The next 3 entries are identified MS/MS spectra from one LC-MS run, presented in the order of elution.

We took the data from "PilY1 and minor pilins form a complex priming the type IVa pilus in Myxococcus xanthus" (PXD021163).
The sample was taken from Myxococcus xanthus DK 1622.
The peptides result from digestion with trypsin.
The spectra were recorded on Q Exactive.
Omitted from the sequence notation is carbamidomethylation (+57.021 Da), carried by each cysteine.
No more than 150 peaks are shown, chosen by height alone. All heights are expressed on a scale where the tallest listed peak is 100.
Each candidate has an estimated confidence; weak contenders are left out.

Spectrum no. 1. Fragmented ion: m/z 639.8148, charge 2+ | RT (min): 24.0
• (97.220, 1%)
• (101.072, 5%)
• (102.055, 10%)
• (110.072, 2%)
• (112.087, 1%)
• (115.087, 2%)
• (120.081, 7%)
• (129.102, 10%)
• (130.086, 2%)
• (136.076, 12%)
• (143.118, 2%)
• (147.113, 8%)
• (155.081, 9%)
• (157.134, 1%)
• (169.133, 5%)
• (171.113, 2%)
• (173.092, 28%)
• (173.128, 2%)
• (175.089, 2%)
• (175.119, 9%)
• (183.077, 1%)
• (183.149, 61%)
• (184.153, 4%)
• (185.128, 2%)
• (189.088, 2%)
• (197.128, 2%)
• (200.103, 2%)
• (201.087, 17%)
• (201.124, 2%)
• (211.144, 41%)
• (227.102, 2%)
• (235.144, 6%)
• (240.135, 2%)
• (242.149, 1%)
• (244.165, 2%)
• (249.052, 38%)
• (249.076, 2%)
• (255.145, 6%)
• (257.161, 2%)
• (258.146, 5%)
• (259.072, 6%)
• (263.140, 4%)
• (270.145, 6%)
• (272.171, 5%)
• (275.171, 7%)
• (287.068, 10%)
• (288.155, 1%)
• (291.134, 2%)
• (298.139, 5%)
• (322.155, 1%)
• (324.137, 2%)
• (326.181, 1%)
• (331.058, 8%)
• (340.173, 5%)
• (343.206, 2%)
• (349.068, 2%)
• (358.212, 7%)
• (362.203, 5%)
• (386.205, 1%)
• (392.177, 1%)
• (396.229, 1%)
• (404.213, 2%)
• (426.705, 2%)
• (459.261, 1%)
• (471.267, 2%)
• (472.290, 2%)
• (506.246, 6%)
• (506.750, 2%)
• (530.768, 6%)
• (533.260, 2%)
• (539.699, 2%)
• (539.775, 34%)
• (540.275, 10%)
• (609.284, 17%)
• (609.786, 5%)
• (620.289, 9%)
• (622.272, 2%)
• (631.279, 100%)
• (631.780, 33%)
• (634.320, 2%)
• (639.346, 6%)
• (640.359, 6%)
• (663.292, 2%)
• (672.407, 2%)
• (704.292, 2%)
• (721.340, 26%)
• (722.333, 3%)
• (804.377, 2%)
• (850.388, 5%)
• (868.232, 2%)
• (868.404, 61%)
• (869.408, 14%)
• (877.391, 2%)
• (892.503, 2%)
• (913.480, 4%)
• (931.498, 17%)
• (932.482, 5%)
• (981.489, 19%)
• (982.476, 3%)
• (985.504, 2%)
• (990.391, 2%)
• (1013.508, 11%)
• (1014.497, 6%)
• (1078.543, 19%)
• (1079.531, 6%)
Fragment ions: 147.113: y1 | 275.171: y2 | 404.213: y3 | 533.260: y4 | 620.289: y5 | 721.340: y6 | 868.404: y7 | 981.489: y8 | 1078.543: y9 | 539.775: y9(2+) | 201.087: b2 | 298.139: b3 | 129.102: y1-H2O | 130.086: y1-NH3 | 257.161: y2-H2O | 258.146: y2-NH3 | 386.205: y3-H2O | 850.388: y7-H2O | 530.768: y9-H2O(2+) | 183.077: b2-H2O | 173.092: a2 | 270.145: a3 | 358.212: internal PLF | 459.261: internal PLFT | 101.072: imm(Q) | 102.055: imm(E) | 120.081: imm(F) | 540.275: y9(2+) iso1 | 869.408: y7 iso1
Interpretation: AEPLFTSEEQK
Match confidence: confident
Precursor error: +0.9 ppm
Bonds covered: 9 of 10
Taxon: Myxococcus xanthus
Neutral mass: 1277.615 Da

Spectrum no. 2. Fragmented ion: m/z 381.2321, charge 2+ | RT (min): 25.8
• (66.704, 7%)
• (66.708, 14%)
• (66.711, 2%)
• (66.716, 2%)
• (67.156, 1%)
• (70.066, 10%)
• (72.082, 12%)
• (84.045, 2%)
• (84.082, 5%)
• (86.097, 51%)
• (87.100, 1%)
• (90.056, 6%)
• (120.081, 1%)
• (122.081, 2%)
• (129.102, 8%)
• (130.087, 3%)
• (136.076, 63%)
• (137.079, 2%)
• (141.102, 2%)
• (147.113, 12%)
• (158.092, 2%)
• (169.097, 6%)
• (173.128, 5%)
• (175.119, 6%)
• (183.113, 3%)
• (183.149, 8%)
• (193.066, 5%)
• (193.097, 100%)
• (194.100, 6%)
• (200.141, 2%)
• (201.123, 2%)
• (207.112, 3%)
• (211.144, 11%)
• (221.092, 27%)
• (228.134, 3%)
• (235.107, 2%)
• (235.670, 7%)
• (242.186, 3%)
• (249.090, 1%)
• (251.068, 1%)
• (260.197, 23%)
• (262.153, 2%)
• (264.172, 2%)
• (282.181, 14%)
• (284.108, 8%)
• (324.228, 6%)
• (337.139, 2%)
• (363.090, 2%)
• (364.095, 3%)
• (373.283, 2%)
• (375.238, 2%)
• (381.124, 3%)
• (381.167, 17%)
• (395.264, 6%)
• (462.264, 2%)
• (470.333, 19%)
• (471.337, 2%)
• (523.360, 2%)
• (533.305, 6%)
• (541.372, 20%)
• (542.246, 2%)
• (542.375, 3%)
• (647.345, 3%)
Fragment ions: 147.113: y1 | 260.197: y2 | 373.283: y3 | 470.333: y4 | 235.670: y4(2+) | 541.372: y5 | 221.092: b2 | 129.102: y1-H2O | 130.087: y1-NH3 | 242.186: y2-H2O | 193.097: a2 | 141.102: internal AP-CO | 169.097: internal AP | 183.149: internal PI-CO | 207.112: internal YA-CO | 211.144: internal PI | 235.107: internal YA | 282.181: internal API | 324.228: internal PIL | 395.264: internal APIL | 70.066: imm(P) | 84.082: imm(K-NH3) | 86.097: imm(L/I) | 136.076: imm(Y) | 87.100: imm(L/I) iso1 | 137.079: imm(Y) iso1 | 194.100: a2 iso1 | 471.337: y4 iso1 | 542.375: y5 iso1
Interpretation: GYAPILK
Match confidence: confident
Precursor error: +1.7 ppm
Bonds covered: 5 of 6
Taxon: Myxococcus xanthus
Neutral mass: 760.450 Da

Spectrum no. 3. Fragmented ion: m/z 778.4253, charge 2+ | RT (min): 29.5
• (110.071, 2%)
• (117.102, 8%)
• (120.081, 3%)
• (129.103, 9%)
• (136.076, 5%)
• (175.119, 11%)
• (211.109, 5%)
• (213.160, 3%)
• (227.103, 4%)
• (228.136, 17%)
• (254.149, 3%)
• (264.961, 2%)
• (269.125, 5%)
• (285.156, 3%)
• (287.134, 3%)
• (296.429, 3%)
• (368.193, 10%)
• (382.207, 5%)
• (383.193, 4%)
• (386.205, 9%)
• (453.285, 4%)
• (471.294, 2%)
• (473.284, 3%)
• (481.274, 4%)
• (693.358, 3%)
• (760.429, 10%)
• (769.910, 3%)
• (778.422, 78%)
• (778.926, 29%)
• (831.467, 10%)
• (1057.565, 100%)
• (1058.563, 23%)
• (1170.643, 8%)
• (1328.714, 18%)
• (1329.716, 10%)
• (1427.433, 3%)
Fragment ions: 175.119: y1 | 473.284: y5 | 760.429: y8 | 831.467: y9 | 1057.565: y11 | 1170.643: y12 | 1328.714: y14 | 228.136: b2 | 285.156: b3 | 386.205: b4 | 211.109: b2-NH3 | 368.193: b4-H2O | 481.274: b5-H2O | 769.910: p-NH3(2+) | 778.422: p(2+) | 227.103: internal PE | 269.125: internal QGT-H2O | 287.134: internal QGT | 778.926: p(2+) iso1 | 1058.563: y11 iso1 | 1329.716: y14 iso1
Interpretation: VQGTLPEATSVGVAAR
Match confidence: confident
Precursor error: -0.3 ppm
Bonds covered: 8 of 15
Taxon: Myxococcus xanthus
Neutral mass: 1554.836 Da